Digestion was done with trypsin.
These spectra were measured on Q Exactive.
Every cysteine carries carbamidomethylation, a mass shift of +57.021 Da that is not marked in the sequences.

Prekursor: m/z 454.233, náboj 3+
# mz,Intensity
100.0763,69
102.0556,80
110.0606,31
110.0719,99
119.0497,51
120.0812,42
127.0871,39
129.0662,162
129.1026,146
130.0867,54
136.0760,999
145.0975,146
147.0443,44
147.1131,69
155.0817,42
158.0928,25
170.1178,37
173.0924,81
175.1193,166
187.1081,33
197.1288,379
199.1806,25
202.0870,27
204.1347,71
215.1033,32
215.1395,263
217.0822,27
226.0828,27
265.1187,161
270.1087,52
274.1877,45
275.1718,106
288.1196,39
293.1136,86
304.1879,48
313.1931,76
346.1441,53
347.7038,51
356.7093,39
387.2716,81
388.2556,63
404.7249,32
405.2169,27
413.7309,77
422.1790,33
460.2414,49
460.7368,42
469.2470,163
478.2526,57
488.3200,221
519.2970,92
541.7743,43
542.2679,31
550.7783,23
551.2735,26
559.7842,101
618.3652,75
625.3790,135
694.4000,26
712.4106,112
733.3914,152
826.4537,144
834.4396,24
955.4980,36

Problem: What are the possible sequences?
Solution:
1. EIYENSHTLVR (99%)

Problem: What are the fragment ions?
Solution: 102.0556 a1; 110.0719 imm H; 136.0760 imm Y; 158.0928 y1-NH3; 175.1193 y1; 215.1395 a2; 265.1187 internal YE-CO; 274.1877 y2; 293.1136 internal YE; 304.1879 y5-H2O(2+); 313.1931 y5(2+); 347.7038 y6-H2O(2+); 356.7093 y6(2+); 387.2716 y3; 404.7249 y7-H2O(2+); 405.2169 y7-NH3(2+); 413.7309 y7(2+); 469.2470 y8-H2O(2+); 478.2526 y8(2+); 488.3200 y4; 550.7783 y9-H2O(2+); 551.2735 y9-NH3(2+); 559.7842 y9(2+); 625.3790 y5; 694.4000 y6-H2O; 712.4106 y6; 826.4537 y7; 955.4980 y8
Apparently also in the isolation window: ATDVMIAGK (2+, m/z 453.24): 147.1131 y1; 173.0924 b2; 204.1347 y2; 275.1718 y3; 288.1196 b3; 388.2556 y4; 519.2970 y5; 618.3652 y6; 733.3914 y7; 834.4396 y8